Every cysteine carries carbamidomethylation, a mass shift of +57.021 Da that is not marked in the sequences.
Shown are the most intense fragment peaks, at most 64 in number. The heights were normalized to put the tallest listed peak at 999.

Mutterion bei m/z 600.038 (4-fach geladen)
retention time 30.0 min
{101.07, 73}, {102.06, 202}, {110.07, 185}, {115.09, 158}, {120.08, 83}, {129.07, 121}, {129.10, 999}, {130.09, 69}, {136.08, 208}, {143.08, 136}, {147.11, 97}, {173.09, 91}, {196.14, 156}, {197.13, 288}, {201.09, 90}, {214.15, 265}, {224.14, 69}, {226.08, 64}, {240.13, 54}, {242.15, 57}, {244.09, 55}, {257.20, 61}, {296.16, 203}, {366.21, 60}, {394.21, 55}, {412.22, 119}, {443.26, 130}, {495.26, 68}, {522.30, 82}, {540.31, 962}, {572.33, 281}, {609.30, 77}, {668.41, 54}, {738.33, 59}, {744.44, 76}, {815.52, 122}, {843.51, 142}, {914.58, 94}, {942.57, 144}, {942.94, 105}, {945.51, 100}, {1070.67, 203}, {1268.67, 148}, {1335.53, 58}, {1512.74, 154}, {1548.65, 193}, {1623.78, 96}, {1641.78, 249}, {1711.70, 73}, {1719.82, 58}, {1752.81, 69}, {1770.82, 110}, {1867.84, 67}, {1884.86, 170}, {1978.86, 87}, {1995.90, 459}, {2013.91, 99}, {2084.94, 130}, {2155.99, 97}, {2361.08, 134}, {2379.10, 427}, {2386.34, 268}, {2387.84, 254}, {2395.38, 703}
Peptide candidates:
- QIAAENEEDEHSVNYKPPAQK, probability 99%
Mods: none
Calculated mass: 2396.1244 Da
Protein: Rho GDP-dissociation inhibitor 1 (Arhgdia, Q99PT1)
Protein positions: 13-33
Organism: Mus musculus
Precursor neutral mass: 2396.123 Da
Residues the ladder does not order: Q1-I2, D9-E10, H11-V13, N14-Y15, P18-Q20
Peaks accounted for:
{101.07, 73} (a(1)), {102.06, 202} (immonium E), {110.07, 185} (immonium H), {115.09, 158} (int AA-CO), {120.08, 83} (?), {129.07, 121} (?), {129.10, 999} (y(1)-H2O), {130.09, 69} (y(1)-NH3), {136.08, 208} (immonium Y), {143.08, 136} (int AA), {147.11, 97} (y(1)), {173.09, 91} (int AE-CO), {196.14, 156} (?), {197.13, 288} (?), {201.09, 90} (int AE), {214.15, 265} (a(2)), {224.14, 69} (b(2)-H2O), {226.08, 64} (int EN-H2O), {240.13, 54} (?), {242.15, 57} (b(2)), {244.09, 55} (int EN), {257.20, 61} (?), {296.16, 203} (b(3)-NH3), {366.21, 60} (b(4)-H2O), {394.21, 55} (int PPAQ), {412.22, 119} (?), {443.26, 130} (y(4)), {495.26, 68} (b(5)-H2O), {522.30, 82} (?), {540.31, 962} (y(5)), {572.33, 281} (?), {609.30, 77} (b(6)-H2O), {668.41, 54} (y(6)), {738.33, 59} (b(7)-H2O), {744.44, 76} (?), {815.52, 122} (?), {843.51, 142} (?), {914.58, 94} (?), {942.57, 144} (?), {942.94, 105} (y(16)++), {945.51, 100} (y(8)), {1070.67, 203} (?), {1268.67, 148} (y(11)), {1335.53, 58} (?), {1512.74, 154} (y(13)), {1548.65, 193} (b(14)-H2O), {1623.78, 96} (y(14)-H2O), {1641.78, 249} (y(14)), {1711.70, 73} (b(15)-H2O), {1719.82, 58} (?), {1752.81, 69} (y(15)-H2O), {1770.82, 110} (y(15)), {1867.84, 67} (y(16)-NH3), {1884.86, 170} (y(16)), {1978.86, 87} (?), {1995.90, 459} (y(17)-H2O), {2013.91, 99} (y(17)), {2084.94, 130} (y(18)), {2155.99, 97} (y(19)), {2361.08, 134} (?), {2379.10, 427} (?), {2386.34, 268} (?), {2387.84, 254} (?), {2395.38, 703} (?)

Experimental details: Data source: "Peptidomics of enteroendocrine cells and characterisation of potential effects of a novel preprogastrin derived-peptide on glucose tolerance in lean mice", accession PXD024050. Taxon: Mus musculus. Digestion: none; peptides measured without protease treatment. The instrument was Q Exactive.